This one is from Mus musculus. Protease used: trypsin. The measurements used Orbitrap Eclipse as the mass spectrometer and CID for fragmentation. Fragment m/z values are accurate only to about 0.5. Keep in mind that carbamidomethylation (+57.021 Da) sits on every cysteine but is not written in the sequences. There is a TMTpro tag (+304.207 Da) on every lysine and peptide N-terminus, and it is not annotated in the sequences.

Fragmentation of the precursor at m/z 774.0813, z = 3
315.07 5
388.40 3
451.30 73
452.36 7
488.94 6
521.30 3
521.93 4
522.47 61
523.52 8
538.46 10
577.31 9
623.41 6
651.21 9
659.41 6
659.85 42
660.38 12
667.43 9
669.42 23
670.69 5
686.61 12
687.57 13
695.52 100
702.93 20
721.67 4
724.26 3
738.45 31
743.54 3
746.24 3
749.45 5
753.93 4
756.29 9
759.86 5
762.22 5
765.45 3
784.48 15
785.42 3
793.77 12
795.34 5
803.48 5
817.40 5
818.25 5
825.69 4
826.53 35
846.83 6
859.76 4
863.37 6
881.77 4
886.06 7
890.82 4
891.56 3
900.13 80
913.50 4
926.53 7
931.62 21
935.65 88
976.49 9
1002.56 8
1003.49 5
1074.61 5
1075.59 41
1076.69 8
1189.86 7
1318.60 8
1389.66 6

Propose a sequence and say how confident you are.
ALGSDDLVNEAFDFAK (99%)

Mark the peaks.
695.52 → b11++
935.65 → b15++
900.13 → b14++
451.30 → y1
522.47 → y2
659.85 → b10++
1075.59 → b8
826.53 → b13++
669.42 → y3
931.62 → y5
784.48 → y4
686.61 → b11-H2O++
538.46 → b8++
976.49 → b7
1318.60 → b10
523.52 → y2 isotope
1076.69 → b8 isotope
1002.56 → y6
452.36 → y1 isotope
926.53 → b15-H2O++
1389.66 → b11
623.41 → y8++
863.37 → b6
817.40 → b13-H2O++
759.86 → b12-H2O++
1003.49 → y6 isotope
913.50 → y5-H2O
785.42 → y4 isotope

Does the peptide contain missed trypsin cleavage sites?
Missed cleavages: none.

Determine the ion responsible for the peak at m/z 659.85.
m/z 659.85 = b10++; the first 10 residues (ALGSDDLVNE), charge 2+.

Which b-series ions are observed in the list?
b6, b7, b8, b10, b11, b13, b14 and b15.